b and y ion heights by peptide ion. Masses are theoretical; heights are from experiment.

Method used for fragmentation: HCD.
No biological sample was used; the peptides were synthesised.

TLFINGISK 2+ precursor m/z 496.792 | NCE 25
147.113 ... 1 y1
215.139 ... 81 b2
234.145 ... 5 y2
362.207 ... 11 b3
389.727 ... 17 y7 2+
404.250 ... 3 y4
446.269 ... 4 y8 2+
518.293 ... 15 y5
631.377 ... 22 y6
778.446 ... 100 y7
891.530 ... 2 y8

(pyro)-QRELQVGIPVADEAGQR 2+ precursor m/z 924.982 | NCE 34
175.119 ... 30 y1
268.140 ... 21 b2
303.178 ... 4 y2
360.199 ... 5 y3
397.183 ... 14 b3
431.236 ... 48 y4
471.736 ... 2 y9 2+
510.267 ... 11 b4
560.279 ... 100 y5
638.326 ... 13 b5
675.306 ... 7 y6
737.394 ... 9 b6
746.343 ... 9 y7
794.416 ... 15 b7
845.411 ... 3 y8
907.500 ... 50 b8
942.464 ... 89 y9
1004.552 ... 1 b9
1055.548 ... 7 y10
1103.621 ... 8 b10
1112.569 ... 38 y11
1174.658 ... 6 b11
1211.638 ... 17 y12
1289.685 ... 59 b12
1339.696 ... 5 y13
1418.727 ... 14 b13
1452.781 ... 6 y14
1489.765 ... 3 b14
1546.786 ... 5 b15
1581.823 ... 7 y15
1674.845 ... 5 b16

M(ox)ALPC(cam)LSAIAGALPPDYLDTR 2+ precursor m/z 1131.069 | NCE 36
175.119 ... 12 y1
219.080 ... 35 b2
276.167 ... 92 y2
332.164 ... 30 b3
391.194 ... 3 y3
504.278 ... 2 y4
589.247 ... 3 b5
667.341 ... 64 y5
782.368 ... 8 y6
879.421 ... 9 y7
976.473 ... 100 y8
1089.557 ... 17 y9
1160.595 ... 9 y10
1217.616 ... 35 y11
1288.653 ... 34 y12
1401.737 ... 13 y13
1472.774 ... 8 y14
1559.806 ... 14 y15
1672.891 ... 3 y16
1929.974 ... 12 y18

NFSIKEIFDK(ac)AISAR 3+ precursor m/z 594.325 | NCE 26
175.119 ... 6 y1
223.640 ... 3 y4 2+
246.156 ... 8 y2
262.119 ... 32 b2
333.188 ... 55 y3
344.211 ... 7 y6 2+
401.725 ... 10 y7 2+
446.272 ... 68 y4
475.259 ... 5 y8 2+
517.309 ... 86 y5
660.370 ... 37 y11 2+
687.415 ... 13 y6
716.912 ... 19 y12 2+
719.372 ... 5 b6
760.428 ... 100 y13 2+
802.442 ... 24 y7
832.456 ... 27 b7
949.510 ... 13 y8
979.525 ... 5 b8
1094.552 ... 14 b9
1191.637 ... 5 y10

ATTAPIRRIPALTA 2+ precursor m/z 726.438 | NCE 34
173.092 ... 17 b2
191.103 ... 32 y2
274.140 ... 9 b3
304.187 ... 2 y3
345.177 ... 5 b4
434.262 ... 19 b8 2+
472.277 ... 19 y5
490.804 ... 6 b9 2+
554.353 ... 11 y10 2+
574.849 ... 10 b11 2+
585.361 ... 4 y6
589.872 ... 10 y11 2+
631.391 ... 11 b12 2+
640.396 ... 11 y12 2+
681.914 ... 15 b13 2+
690.920 ... 100 y13 2+
711.415 ... 4 b7
741.462 ... 9 y7
1107.700 ... 4 y10

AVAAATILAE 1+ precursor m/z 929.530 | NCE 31
171.113 ... 19 b2
219.098 ... 9 y2
242.150 ... 65 b3
313.187 ... 100 b4
332.182 ... 16 y3
384.224 ... 77 b5
485.272 ... 93 b6
598.356 ... 37 b7
711.440 ... 16 b8

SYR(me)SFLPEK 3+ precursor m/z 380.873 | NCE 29
147.113 ... 43 y1
187.108 ... 22 y3 2+
251.103 ... 5 b2
276.155 ... 24 y2
328.164 ... 2 b5 2+
373.208 ... 100 y3
421.219 ... 9 b3
445.758 ... 7 y7 2+
486.292 ... 14 y4
508.251 ... 18 b4
527.290 ... 8 y8 2+
655.320 ... 77 b5
768.404 ... 8 b6

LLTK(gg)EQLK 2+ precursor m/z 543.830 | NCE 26
147.113 ... 28 y1
227.175 ... 27 b2
260.197 ... 6 y2
328.223 ... 4 b3
430.745 ... 32 y6 2+
487.287 ... 20 y7 2+
517.298 ... 14 y4
759.436 ... 9 y5
827.462 ... 8 b6
860.484 ... 100 y6
940.546 ... 6 b7
973.568 ... 13 y7

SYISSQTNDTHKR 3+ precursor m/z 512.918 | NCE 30
175.119 ... 6 y1
251.103 ... 33 b2
303.214 ... 4 y2
364.187 ... 3 b3
436.223 ... 4 y7 2+
440.273 ... 3 y3
500.252 ... 6 y8 2+
541.320 ... 7 y4
543.768 ... 30 y9 2+
587.284 ... 100 y10 2+
643.826 ... 82 y11 2+
656.347 ... 4 y5
725.358 ... 2 y12 2+
770.390 ... 8 y6
871.438 ... 13 y7
999.497 ... 4 y8
1086.529 ... 3 y9
1173.561 ... 2 y10

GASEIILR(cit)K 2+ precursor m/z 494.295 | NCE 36
129.066 ... 96 b2
147.113 ... 100 y1
216.098 ... 44 b3
304.198 ... 67 y2
322.229 ... 2 y5 2+
345.140 ... 24 b4
417.282 ... 77 y3
458.225 ... 15 b5
530.366 ... 89 y4
571.309 ... 2 b6
643.450 ... 61 y5
772.493 ... 8 y6
859.525 ... 12 y7